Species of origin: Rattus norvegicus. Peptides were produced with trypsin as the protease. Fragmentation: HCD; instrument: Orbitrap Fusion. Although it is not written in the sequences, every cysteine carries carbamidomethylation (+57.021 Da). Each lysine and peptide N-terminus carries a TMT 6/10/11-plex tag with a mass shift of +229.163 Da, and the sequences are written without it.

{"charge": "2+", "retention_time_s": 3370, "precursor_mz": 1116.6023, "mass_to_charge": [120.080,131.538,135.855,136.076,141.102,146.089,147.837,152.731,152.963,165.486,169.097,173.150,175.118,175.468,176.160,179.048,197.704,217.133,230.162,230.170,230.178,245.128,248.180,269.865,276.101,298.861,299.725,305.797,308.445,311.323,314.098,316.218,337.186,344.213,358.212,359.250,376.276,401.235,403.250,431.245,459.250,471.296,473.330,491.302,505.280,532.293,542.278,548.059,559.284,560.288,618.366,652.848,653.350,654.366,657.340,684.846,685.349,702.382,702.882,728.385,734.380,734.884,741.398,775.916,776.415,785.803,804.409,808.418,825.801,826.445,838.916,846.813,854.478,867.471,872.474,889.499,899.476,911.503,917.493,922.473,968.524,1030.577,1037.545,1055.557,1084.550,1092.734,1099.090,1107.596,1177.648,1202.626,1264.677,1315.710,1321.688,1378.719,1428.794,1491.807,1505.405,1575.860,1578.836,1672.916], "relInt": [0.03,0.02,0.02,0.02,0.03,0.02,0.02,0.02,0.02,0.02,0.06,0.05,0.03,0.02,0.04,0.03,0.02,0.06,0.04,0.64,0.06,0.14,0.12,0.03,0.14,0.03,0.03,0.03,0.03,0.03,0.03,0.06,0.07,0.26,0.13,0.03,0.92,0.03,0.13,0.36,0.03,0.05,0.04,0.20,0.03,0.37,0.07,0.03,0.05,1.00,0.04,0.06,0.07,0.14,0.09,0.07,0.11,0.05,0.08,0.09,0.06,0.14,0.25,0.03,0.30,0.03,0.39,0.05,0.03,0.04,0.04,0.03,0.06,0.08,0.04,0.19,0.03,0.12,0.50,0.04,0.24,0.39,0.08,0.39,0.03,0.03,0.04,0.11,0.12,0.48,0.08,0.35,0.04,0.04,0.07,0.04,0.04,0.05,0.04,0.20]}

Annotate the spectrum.
560.288 → b(3)
376.276 → y(1)
230.170 → intact tag
917.493 → b(6)
1202.626 → y(9)
1055.557 → y(8)
1030.577 → b(7)
804.409 → b(5)
532.293 → a(3)
431.245 → b(2)
1315.710 → y(10)
776.415 → a(5)
344.213 → b(1)
741.398 → y(4)
968.524 → y(7)
1672.916 → y(13)
491.302 → y(2)
889.499 → a(6)
245.128 → PF internal
654.366 → y(3)
403.250 → a(2)
358.212 → PFI internal
1177.648 → b(8)
911.503 → y(6)
1107.596 → prec-18^2
657.340 → b(4)
1264.677 → b(9)
1037.545 → y(8)-18
1428.794 → y(11)
542.278 → b(3)-18
217.133 → PF-28 internal
316.218 → a(1)
854.478 → y(5)
1575.860 → y(12)
471.296 → PFII internal
1578.836 → b(13)
1491.807 → b(12)
1378.719 → b(11)
1321.688 → b(10)
618.366 → PFIIF internal
899.476 → b(6)-18
359.250 → y(1)-17
120.080 → imm F
136.076 → imm Y

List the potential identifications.
NSEPFIIFSGGLSYDK
Confidence: secure

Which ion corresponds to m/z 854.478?
What appears at m/z 854.478 is y(5), namely the last 5 residues (LSYDK), charge 1+.

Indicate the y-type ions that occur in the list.
y1, y2, y3, y4, y5, y6, y7, y8, y9, y10, y11, y12 and y13.